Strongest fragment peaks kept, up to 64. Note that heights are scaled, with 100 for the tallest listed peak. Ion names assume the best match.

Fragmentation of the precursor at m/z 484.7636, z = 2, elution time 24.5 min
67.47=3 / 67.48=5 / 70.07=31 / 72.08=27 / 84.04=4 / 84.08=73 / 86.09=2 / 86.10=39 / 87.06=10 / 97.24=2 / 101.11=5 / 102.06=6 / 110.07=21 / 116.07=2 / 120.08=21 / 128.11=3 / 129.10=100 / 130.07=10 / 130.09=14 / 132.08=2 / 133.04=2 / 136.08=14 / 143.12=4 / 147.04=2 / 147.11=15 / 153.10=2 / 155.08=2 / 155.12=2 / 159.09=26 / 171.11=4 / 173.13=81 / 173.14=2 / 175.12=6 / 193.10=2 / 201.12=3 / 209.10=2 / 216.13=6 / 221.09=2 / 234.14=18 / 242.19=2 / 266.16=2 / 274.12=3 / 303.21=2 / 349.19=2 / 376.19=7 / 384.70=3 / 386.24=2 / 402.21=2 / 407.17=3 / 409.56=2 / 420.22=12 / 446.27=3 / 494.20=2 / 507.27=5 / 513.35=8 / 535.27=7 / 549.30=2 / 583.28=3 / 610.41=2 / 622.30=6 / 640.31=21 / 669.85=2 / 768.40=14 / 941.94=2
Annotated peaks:
  147.11 y1+ +K
  234.14 y2+ +S
  420.22 y3+ +W
  583.28 y4+ +Y
  640.31 y5+ +G
  768.40 y6+ +K
  384.70 y6++
  201.12 b2+ +SL
  386.24 b4+ +KG
  549.30 b5+ +Y
  129.10 y1-H2O+
  130.09 y1-NH3+
  216.13 y2-H2O+
  402.21 y3-H2O+
  622.30 y5-H2O+
  376.19 y6-NH3++
  173.13 a2+
  193.10 int GY-CO
  221.09 int GY
  242.19 int LK
  274.12 int WS
  349.19 int KGY
  407.17 int GYW
  494.20 int GYWS
  535.27 int KGYW
  84.08 immonium K-NH3
  86.10 immonium L/I
  101.11 immonium K
  136.08 immonium Y
  159.09 immonium W
Interpretation: SLKGYWSK (99%)
PTMs: none
Mass error: -0.1 ppm
Share of listed intensity explained: 71%
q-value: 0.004
Residues whose order the peaks leave open: S1-L2

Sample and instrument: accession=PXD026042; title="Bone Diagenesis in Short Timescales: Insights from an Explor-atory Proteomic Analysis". Source organism: Rattus rattus. Bone decalcified in 10% formic acid; the insoluble pellet was extracted with guanidine hydrochloride, buffer-exchanged, reduced, alkylated, trypsin-digested and C18-desalted; nanoLC-MS/MS on a Q Exactive Plus with a top-10 DDA method. The sample: material: limb bone; extract: acid-insoluble guanidine hydrochloride extract. Enzyme used for proteolysis: trypsin.